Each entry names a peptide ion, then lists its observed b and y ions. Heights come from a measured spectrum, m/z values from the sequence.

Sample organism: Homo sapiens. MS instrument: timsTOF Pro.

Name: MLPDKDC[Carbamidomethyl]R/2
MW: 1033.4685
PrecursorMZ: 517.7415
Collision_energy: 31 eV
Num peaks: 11
245.132 2 b2
335.150 36 y2
342.185 1 b3
450.177 9 y3
457.212 3 b4
578.271 28 y4
585.307 1 b5
693.298 40 y5
700.333 2 b6
790.351 100 y6
903.435 5 y7

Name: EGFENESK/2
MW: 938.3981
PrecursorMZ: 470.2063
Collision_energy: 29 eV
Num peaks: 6
334.140 100 b3
477.230 50 y4
577.225 61 b5
606.273 85 y5
753.341 67 y6
810.363 46 y7

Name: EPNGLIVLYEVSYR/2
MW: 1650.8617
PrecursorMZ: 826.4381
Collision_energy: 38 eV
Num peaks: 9
425.214 62 y3
524.283 30 y4
653.325 70 y5
816.389 70 y6
929.473 66 y7
1028.541 49 y8
1141.625 100 y9
1311.731 51 y11
1425.774 34 y12

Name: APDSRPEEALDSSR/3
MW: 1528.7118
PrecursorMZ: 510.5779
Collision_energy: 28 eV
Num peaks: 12
349.183 45 y3
441.701 56 b8^2
464.210 33 y4
577.294 42 y5
623.805 83 y11^2
624.310 100 b6
648.331 24 y6
681.318 64 y12^2
729.845 48 y13^2
777.374 28 y7
882.395 18 b8
1003.469 17 y9

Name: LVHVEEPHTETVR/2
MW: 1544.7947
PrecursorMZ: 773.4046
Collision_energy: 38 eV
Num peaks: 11
350.219 85 b3
375.235 100 y3
449.287 72 b4
578.330 34 b5
605.325 47 y5
707.372 69 b6
742.384 37 y6
839.437 92 y7
968.480 18 y8
1097.522 45 y9
1196.591 44 y10

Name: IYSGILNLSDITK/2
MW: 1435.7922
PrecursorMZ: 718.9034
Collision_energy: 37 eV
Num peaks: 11
277.155 78 b2
364.187 59 b3
534.292 68 b5
647.376 26 b6
676.388 72 y6
790.430 64 y7
903.515 100 y8
1016.599 54 y9
1073.620 43 y10
1160.652 53 y11
1323.715 7 y12

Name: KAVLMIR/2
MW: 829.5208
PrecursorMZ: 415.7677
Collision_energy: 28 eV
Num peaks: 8
288.203 16 y2
299.208 4 b3
412.292 14 b4
419.243 12 y3
532.328 38 y4
543.332 15 b5
631.396 27 y5
702.433 100 y6

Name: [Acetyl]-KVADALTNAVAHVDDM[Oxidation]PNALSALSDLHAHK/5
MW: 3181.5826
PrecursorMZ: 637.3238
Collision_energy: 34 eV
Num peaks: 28
284.172 32 y2
303.180 60 y5^2
355.209 42 y3
371.211 31 b7^2
456.245 32 b4
460.751 37 y8^2
492.268 39 y4
496.270 35 y9^2
539.786 74 y10^2
596.328 31 y11^2
605.352 34 y5
640.366 12 b6
720.379 35 y6
741.414 54 b7
781.894 22 b15^2
807.411 100 y7
868.425 60 y16^2
920.495 23 y8
925.939 38 y17^2
960.960 45 b18^2
975.473 43 y18^2
991.532 14 y9
1044.002 42 y19^2
1053.020 39 b20^2
1078.564 8 y10
1079.521 67 y20^2
1191.648 30 y11
1262.685 29 y12

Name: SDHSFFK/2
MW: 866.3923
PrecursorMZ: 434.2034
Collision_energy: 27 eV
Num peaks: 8
294.181 75 y2
340.125 56 b3
427.157 100 b4
441.250 57 y3
528.282 85 y4
574.226 80 b5
665.341 90 y5
721.294 66 b6

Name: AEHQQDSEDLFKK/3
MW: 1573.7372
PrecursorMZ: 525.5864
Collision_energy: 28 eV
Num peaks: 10
466.204 84 b4
535.360 49 y4
594.263 69 b5
650.387 78 y5
709.290 54 b6
779.430 100 y6
796.322 69 b7
925.365 82 b8
981.489 62 y8
1040.392 21 b9

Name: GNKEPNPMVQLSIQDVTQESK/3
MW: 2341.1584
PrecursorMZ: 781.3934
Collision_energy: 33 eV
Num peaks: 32
300.167 53 b3
363.187 84 y3
369.182 100 b7^2
429.209 31 b4
434.703 39 b8^2
467.727 43 y8^2
484.237 34 b9^2
491.246 39 y4
524.269 54 y9^2
526.262 24 b5
548.266 36 b10^2
592.294 34 y5
604.808 44 b11^2
640.305 56 b6
648.324 49 b12^2
688.357 54 y12^2
691.362 33 y6
704.866 32 b13^2
737.891 38 y13^2
806.389 47 y7
826.409 60 b15^2
868.398 25 b8
934.448 47 y8
967.467 44 b9
1047.532 23 y9
1095.525 33 b10
1134.564 57 y10
1208.609 35 b11
1247.648 17 y11
1295.641 31 b12
1375.706 16 y12
1408.725 15 b13

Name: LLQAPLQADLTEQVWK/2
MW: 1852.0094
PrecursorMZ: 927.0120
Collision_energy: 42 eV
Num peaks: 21
355.234 51 b3
426.271 100 b4
432.261 48 y3
523.324 31 b5
560.319 30 y4
636.408 37 b6
689.362 25 y5
764.466 28 b7
790.409 26 y6
835.504 16 b8
903.493 35 y7
1018.520 27 y8
1063.615 23 b10
1089.557 26 y9
1164.662 16 b11
1217.616 30 y10
1293.705 28 b12
1330.700 23 y11
1421.763 33 b13
1427.753 27 y12
1498.790 21 y13

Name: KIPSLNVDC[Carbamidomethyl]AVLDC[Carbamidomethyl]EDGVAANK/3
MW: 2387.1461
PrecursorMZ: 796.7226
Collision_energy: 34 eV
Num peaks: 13
403.230 40 y4
539.727 100 y10^2
549.784 47 b10^2
559.320 40 y6
599.318 82 b11^2
674.347 84 y7
803.389 70 y8
867.493 40 b8
963.420 92 y9
1078.447 81 y10
1191.531 57 y11
1197.630 57 b11
1310.714 38 b12